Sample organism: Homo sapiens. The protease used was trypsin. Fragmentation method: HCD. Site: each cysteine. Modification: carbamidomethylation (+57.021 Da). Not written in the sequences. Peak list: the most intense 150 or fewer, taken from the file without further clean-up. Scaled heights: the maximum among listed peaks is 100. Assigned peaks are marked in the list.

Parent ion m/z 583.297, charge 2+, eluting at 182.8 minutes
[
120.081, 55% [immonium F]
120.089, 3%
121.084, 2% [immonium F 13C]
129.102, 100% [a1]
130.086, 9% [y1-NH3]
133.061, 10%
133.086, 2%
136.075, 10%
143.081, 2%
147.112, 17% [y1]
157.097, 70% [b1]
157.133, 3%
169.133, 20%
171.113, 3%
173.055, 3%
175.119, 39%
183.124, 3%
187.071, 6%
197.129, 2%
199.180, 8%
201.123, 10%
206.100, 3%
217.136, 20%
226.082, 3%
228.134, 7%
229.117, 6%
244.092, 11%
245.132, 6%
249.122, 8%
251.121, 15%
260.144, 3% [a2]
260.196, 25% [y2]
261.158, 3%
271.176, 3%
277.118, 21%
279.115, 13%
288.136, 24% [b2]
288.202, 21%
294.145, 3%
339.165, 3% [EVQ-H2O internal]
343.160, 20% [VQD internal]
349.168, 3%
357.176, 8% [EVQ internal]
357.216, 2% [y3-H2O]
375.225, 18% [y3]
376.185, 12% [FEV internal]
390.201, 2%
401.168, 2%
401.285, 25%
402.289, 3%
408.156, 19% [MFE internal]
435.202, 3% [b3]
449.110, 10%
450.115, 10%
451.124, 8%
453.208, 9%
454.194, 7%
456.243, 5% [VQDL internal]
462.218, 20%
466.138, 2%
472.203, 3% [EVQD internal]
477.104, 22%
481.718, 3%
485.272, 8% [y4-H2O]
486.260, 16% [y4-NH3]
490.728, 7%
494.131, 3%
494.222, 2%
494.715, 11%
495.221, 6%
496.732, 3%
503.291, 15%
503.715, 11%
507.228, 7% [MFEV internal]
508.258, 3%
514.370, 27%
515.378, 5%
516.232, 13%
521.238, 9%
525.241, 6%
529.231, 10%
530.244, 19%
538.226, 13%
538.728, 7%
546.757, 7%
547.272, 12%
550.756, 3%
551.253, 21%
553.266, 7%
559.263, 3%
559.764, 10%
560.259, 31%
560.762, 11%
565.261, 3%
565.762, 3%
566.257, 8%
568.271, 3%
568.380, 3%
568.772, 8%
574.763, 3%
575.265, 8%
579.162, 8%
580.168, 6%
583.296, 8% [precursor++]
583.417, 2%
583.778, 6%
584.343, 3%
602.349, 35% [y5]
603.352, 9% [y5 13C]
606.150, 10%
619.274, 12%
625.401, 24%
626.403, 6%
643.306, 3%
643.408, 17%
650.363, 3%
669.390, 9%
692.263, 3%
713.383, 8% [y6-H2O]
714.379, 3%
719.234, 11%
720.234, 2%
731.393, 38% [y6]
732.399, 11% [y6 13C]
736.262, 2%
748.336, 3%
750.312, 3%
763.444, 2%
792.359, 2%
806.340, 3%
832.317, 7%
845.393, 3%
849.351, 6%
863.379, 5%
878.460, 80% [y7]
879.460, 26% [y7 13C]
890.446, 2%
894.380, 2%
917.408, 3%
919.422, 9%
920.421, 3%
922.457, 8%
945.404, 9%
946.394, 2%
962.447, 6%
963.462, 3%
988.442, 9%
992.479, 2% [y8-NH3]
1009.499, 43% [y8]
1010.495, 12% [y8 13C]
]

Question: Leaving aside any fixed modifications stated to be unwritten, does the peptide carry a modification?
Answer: Yes, namely carbamylation on the N-terminus.

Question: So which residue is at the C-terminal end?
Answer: It is lysine (K).

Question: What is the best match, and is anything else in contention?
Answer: [+43.0058]-IMFEVQDLK (prob. 99%)

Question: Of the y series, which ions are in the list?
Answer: y1, y2, y3, y5, y6, y7 and y8.

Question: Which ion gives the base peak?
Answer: It is a1 at m/z 129.102: the first residue (I), charge 1+, minus CO.

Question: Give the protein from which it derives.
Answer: Cytoplasmic dynein 1 heavy chain 1 (DYNC1H1, Q14204), residues 2341 to 2349.